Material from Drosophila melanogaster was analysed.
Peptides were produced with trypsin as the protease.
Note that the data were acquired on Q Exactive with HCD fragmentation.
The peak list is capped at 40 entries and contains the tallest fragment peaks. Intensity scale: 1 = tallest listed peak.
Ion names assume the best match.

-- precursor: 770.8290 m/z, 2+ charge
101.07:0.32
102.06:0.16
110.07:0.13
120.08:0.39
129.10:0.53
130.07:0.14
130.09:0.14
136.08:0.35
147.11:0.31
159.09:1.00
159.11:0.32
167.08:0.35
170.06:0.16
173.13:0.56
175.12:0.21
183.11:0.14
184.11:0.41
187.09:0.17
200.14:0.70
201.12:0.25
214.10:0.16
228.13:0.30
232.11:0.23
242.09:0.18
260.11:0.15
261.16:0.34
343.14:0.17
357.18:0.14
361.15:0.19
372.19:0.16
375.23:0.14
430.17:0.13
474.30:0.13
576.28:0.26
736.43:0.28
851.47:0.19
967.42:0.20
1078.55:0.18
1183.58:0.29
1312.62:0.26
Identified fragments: y1 147.11, y2 261.16, y4 576.28, y7 967.42, b2 260.11, y1-H2O 129.10, y1-NH3 130.09, y3-H2O 372.19, b2-H2O 242.09, a1 101.07, a2 232.11, int WQD 430.17, imm. E 102.06, imm. F 120.08, imm. W 159.09
Proposed peptide: QMWQDFEWENK
Confidence in the match: high, 99%
Mods: none; Chemical formula: C70H93N17O21S; Precursor error: -1.2 ppm; Share of listed intensity explained: 42%; From protein: Coatomer subunit beta (betaCOP, P45437); Protein positions: 852-862; Precursor neutral mass: 1539.643 Da